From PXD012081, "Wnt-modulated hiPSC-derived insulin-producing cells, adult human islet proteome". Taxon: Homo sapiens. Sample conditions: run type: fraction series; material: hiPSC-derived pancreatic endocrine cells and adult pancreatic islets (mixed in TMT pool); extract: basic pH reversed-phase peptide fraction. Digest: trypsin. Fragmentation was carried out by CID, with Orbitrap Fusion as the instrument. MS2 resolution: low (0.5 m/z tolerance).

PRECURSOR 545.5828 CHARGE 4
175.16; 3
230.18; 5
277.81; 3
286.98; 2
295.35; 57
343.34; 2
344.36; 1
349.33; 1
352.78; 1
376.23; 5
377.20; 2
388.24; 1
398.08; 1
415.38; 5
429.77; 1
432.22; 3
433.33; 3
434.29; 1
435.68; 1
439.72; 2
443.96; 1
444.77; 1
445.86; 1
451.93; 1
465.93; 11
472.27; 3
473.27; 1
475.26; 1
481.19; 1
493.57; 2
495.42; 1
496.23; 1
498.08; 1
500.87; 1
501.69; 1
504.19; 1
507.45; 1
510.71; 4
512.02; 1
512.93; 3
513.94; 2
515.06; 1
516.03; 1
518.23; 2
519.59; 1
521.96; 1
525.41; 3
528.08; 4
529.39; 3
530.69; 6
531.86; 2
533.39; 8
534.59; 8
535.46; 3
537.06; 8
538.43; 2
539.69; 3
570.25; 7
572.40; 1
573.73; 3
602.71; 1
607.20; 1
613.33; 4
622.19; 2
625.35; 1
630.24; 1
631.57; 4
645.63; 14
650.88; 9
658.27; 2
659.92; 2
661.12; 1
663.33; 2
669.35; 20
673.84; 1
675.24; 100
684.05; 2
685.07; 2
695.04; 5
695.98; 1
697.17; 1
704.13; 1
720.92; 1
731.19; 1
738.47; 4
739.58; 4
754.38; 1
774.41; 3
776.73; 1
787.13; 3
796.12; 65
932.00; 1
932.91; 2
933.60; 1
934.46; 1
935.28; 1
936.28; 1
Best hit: (tmt)-LETK(tmt)YPVVSDGK(tmt)R
Match probability: 0.98
Molecular formula: C90[13C]12H170N21[15N]3O27
Error: +1.8 ppm
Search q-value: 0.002
From protein: Procollagen-lysine,2-oxoglutarate 5-dioxygenase 1 (PLOD1, Q02809)
Taxon: Homo sapiens
Observed mass: 2178.302 Da
Order taken from the database: L1-E2, T3-K4, Y5-V7, G11-K12
Annotated peaks: 796.12 [b10++]; 295.35 [y3++]; 669.35 [b12+++]; 645.63 [b7++]; 465.93 [b4++]; 695.04 [b8++]; 738.47 [b9++]; 472.27 [b2]; 774.41 [y5-NH3]; 175.16 [y1]